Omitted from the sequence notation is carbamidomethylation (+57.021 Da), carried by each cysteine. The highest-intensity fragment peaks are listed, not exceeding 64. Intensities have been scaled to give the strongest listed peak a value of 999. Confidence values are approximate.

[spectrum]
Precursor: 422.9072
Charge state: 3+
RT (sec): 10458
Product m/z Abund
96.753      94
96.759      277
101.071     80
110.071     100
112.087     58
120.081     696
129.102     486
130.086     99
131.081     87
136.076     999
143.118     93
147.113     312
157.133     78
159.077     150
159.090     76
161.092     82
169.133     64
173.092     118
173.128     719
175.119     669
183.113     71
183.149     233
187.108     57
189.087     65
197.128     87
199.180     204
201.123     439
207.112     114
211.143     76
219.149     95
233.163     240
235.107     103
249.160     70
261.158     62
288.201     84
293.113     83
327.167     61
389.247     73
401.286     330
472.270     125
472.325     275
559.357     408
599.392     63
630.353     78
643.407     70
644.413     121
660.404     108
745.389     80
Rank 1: YATTAVTSAILR
Confidence: very strong, 99%
Modifications: none | Formula: C56H95N15O18 | Monoisotopic mass: 1265.6980 Da | Precursor error: +1.4 ppm | Bonds covered: 7 of 11 | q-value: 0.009 | Protein: Aspartyl aminopeptidase (TRIADDRAFT_37272, B3RME0) | Location: 371-382 | Residues whose order the peaks leave open: Y1-A2, T3-V6
Marked peaks: 112.087 immonium R-NH3, 136.076 immonium Y, 175.119 y(1)+, 207.112 a(2)+, 235.107 b(2)+, 288.201 y(2)+, 401.286 y(3)+, 472.325 y(4)+, 559.357 y(5)+, 660.404 y(6)+

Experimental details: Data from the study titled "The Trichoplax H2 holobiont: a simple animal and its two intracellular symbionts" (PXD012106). The sample is from Trichoplax sp. H2. Proteolysis: trypsin. Instrument = Q Exactive; fragmentation = HCD.